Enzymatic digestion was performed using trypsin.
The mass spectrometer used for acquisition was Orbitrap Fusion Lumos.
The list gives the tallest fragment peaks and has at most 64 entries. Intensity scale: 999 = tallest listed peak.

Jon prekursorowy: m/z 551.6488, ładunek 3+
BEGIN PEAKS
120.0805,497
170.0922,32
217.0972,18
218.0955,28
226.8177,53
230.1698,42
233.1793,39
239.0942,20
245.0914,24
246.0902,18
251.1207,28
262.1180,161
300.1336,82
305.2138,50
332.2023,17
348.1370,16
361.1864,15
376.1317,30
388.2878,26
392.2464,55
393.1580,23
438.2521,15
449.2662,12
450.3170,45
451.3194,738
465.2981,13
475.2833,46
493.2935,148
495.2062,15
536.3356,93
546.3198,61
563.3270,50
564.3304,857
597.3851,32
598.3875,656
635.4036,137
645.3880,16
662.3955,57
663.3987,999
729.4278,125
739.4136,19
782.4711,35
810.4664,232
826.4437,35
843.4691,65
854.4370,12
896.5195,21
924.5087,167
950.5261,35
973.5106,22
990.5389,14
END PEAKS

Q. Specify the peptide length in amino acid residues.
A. 9 residues in total.

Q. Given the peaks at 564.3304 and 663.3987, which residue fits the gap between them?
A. The spacing of 99.0683 matches valine (V), whose residue mass is 99.0684.

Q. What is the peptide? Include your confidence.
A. (+304.21)-STAVFNMFK(+304.21) [confident]

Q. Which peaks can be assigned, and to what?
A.
120.0805,imm(F)
218.0955,internal NM-CO
246.0902,internal NM
262.1180,internal FN
305.2138,cleaved tag
361.1864,internal VFN
392.2464,b1
393.1580,internal FNM
451.3194,y1
465.2981,a2
475.2833,b2-H2O
493.2935,b2
536.3356,a3
546.3198,b3-H2O
564.3304,b3
598.3875,y2
635.4036,a4
645.3880,b4-H2O
663.3987,b4
729.4278,y3
782.4711,a5
810.4664,b5
826.4437,y4-NH3
843.4691,y4
896.5195,a6
924.5087,b6
973.5106,y5-NH3
990.5389,y5

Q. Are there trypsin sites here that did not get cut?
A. No, none.

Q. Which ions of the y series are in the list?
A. y1, y2, y3, y4 and y5.

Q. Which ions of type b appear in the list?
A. b1, b2, b3, b4, b5 and b6.